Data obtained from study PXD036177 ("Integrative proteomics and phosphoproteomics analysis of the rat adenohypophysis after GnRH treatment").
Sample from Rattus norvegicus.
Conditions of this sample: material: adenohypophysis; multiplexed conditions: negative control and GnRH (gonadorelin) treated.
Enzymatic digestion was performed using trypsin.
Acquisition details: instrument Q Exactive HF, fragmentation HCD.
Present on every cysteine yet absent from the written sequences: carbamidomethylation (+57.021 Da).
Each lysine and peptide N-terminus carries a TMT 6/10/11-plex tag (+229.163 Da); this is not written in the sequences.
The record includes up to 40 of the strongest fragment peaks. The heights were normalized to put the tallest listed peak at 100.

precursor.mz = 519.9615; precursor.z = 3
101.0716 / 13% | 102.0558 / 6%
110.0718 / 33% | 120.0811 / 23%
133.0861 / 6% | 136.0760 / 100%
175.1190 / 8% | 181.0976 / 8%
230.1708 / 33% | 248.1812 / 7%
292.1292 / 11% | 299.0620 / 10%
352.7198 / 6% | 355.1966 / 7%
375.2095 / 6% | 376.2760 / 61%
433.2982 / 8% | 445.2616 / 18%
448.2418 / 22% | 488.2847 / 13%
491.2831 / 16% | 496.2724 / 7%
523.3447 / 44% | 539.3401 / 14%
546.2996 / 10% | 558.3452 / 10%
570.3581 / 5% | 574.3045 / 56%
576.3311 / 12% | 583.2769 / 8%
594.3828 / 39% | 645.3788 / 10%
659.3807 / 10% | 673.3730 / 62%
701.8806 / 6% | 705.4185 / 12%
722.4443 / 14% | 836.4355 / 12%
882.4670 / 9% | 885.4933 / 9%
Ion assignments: {"y1": 376.2760, "y2": 523.3447, "y3": 594.3828, "y4": 722.4443, "b3": 574.3045, "b4": 673.3730, "b5": 836.4355, "y4-NH3": 705.4185, "a4": 645.3788, "int(YQ)": 292.1292, "immonium Q": 101.0716, "immonium E": 102.0558, "immonium F": 120.0811, "immonium Y": 136.0760, "intact tag": 230.1708}
Likeliest peptide: ESQVYQAFK [near certain]
Calculated mass: 1556.8604 Da; Mass error: +1.4 ppm; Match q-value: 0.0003; From protein: Succinate--CoA ligase [GDP-forming] subunit beta, mitochondrial (Suclg2, A0A8I6AHY6); Protein's organism: Rattus norvegicus; Observed mass: 1556.863 Da; Order taken from the database: E1-Q3